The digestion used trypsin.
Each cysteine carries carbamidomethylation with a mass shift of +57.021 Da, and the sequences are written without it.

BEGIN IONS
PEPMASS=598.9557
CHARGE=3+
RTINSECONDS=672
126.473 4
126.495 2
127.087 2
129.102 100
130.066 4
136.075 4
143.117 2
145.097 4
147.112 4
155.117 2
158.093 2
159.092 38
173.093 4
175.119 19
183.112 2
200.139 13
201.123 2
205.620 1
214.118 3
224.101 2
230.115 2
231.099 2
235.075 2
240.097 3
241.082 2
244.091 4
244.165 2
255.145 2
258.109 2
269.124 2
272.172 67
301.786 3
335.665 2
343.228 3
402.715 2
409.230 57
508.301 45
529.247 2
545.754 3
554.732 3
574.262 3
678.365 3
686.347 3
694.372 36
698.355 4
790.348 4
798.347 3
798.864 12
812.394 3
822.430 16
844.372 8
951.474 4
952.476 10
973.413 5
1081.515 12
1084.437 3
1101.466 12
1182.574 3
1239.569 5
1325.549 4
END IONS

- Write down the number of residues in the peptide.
  16 amino acid residues.

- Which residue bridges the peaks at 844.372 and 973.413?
  The observed gap, 129.041, agrees with the residue mass of glutamate (E), 129.043.

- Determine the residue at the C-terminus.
  The residue is arginine (R).

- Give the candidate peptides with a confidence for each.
  AKGGENGTEEQWVHPR (98%)

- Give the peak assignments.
  y1-NH3 158.09; immonium W 159.09; y1 175.12; b2-NH3 183.11; b2 200.14; int. EQ-H2O 240.10; int. EN 244.09; y2-NH3 255.15; int. EQ 258.11; y2 272.17; y3 409.23; y4 508.30; y5 694.37; y14^2 798.35; y6 822.43; b9 844.37; y7 951.47; b10 973.41; b11-NH3 1084.44; b11 1101.47